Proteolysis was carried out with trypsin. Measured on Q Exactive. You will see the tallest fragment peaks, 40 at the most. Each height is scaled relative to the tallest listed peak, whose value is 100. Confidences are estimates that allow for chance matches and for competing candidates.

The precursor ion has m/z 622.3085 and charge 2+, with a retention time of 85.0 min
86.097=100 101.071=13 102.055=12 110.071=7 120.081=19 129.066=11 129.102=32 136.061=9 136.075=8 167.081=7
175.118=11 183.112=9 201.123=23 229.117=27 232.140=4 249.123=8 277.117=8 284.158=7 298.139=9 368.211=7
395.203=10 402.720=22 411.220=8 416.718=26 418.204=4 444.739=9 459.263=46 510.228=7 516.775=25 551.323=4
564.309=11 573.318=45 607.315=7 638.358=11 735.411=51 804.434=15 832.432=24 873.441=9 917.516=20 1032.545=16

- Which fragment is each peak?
  y4 at 551.323, y5 at 638.358, y6 at 735.411, y6 2+ at 368.211, b2 at 229.117, y1-H2O at 129.102, y7-H3PO4 at 804.434, y7-H3PO4 2+ at 402.720, y8-H3PO4 at 917.516, y8-H3PO4 2+ at 459.263, y9-H3PO4 at 1032.545, y9-H3PO4 2+ at 516.775, b4-H3PO4 at 411.220, a2 at 201.123, p-H3PO4 2+ at 573.318, TF internal at 249.123, immonium L/I at 86.097, immonium F at 120.081

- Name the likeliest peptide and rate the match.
  IDIS(+79.97)PSTFRK - secure, 99%

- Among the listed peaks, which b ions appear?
  b2.

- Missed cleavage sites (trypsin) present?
  After R9; 1 in total.

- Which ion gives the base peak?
  m/z 86.097 is labelled immonium L/I, which refers to the immonium ion of leucine or isoleucine.